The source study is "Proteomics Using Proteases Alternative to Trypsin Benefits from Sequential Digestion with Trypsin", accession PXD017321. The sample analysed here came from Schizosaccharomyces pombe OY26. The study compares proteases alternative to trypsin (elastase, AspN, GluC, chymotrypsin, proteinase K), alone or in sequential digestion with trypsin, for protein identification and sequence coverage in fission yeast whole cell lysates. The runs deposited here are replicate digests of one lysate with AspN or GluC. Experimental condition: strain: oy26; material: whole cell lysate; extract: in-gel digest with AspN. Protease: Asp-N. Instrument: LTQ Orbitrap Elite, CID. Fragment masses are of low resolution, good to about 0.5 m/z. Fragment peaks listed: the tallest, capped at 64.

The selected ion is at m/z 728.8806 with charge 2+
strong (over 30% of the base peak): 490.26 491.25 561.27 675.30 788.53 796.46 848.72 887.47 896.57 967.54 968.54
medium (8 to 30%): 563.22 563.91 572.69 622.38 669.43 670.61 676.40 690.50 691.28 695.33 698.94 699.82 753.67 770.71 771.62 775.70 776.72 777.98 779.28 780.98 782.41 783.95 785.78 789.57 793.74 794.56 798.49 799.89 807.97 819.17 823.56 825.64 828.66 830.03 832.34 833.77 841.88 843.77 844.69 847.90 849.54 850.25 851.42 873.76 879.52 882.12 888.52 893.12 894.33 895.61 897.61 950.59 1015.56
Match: DVVQQVLNAPMDK, 0.99
Modified residues: none
Chemical formula: C62H105N17O21S
Calculated monoisotopic mass: 1455.7392 Da
Mass error: +5.1 ppm
Intensity explained: 44%
Bond coverage: 6 of 12
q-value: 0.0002
From protein: Extragenic suppressor of kinetochore protein 1 (ekc1, O74511)
Species: Schizosaccharomyces pombe
Observed mass: 1455.747 Da
Order not shown by the fragments: D1-Q4, P10-K13
Peaks accounted for: 490.26: y4, 561.27: y5, 675.30: y6, 788.53: y7, 887.47: y8, 1015.56: y9, 669.43: b6, 782.41: b7, 896.57: b8, 967.54: b9, 879.52: b8-NH3, 491.25: y4 13C, 676.40: y6 13C, 789.57: y7 13C, 888.52: y8 13C, 897.61: b8 13C, 968.54: b9 13C